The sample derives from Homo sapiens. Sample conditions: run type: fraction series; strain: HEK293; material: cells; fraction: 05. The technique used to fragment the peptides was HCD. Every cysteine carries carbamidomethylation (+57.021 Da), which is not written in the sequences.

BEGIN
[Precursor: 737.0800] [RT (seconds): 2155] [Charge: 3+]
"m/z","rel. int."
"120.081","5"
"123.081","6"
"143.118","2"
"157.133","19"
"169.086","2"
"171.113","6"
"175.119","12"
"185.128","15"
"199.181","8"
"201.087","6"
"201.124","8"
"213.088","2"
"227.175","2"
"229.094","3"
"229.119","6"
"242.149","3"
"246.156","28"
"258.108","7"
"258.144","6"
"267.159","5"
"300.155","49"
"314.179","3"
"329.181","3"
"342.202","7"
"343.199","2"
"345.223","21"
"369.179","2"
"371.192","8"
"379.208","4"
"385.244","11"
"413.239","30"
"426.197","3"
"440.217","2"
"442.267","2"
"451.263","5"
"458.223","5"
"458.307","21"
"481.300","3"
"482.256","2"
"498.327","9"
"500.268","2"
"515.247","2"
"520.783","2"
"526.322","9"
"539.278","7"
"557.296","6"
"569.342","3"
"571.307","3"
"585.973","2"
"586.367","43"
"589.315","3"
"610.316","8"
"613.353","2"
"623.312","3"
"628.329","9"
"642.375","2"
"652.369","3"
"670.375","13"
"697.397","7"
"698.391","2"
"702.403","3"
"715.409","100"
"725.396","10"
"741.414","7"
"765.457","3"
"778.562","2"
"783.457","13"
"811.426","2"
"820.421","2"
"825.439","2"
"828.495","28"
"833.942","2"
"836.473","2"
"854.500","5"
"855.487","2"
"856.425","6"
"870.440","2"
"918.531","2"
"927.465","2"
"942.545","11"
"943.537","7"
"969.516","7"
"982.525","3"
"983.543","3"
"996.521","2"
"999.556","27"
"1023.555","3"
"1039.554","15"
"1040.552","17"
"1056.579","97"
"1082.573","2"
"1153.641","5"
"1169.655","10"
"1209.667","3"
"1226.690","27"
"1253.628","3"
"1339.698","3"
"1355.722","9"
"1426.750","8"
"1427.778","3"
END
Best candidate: ALDLLSGLAEGLGGNIEQLVAR, near certain, 99%
Theoretical neutral mass: 2208.2114 Da
Precursor mass error: +3.1 ppm
Bond coverage: 20 of 21
Protein's organism: Homo sapiens
Observed mass: 2208.218 Da
Stretches of unproven order: A1-L2
Assignments: GL-CO internal = 143.118, a2 = 157.133, GL internal = 171.113, y1 = 175.119, b2 = 185.128, LL-CO internal = 199.181, AE internal = 201.087, LS internal = 201.124, LL internal = 227.175, GGN internal = 229.094, LD internal = 229.119, QL internal = 242.149, y2 = 246.156, EQ internal = 258.108, LSG internal = 258.144, b3 = 300.155, SGLA internal = 329.181, LDL internal = 342.202, y3 = 345.223, IEQ internal = 371.192, a4 = 385.244, b4 = 413.239, y4 = 458.307, a5 = 498.327, b5 = 526.322, y5-NH3 = 569.342, y5 = 586.367, b6 = 613.353, b7-H2O = 652.369, b7 = 670.375, y6-H2O = 697.397, y6-NH3 = 698.391, y6 = 715.409, b8-H2O = 765.457, b8 = 783.457, y7 = 828.495, y17-NH3²⁺ = 833.942, b9-H2O = 836.473, b9 = 854.500, y8 = 942.545, y9-NH3 = 982.525, b10 = 983.543, y9 = 999.556, y10-NH3 = 1039.554, b11 = 1040.552, y10 = 1056.579, b12 = 1153.641, y11 = 1169.655, y12-NH3 = 1209.667, y12 = 1226.690, y13 = 1355.722, y14 = 1426.750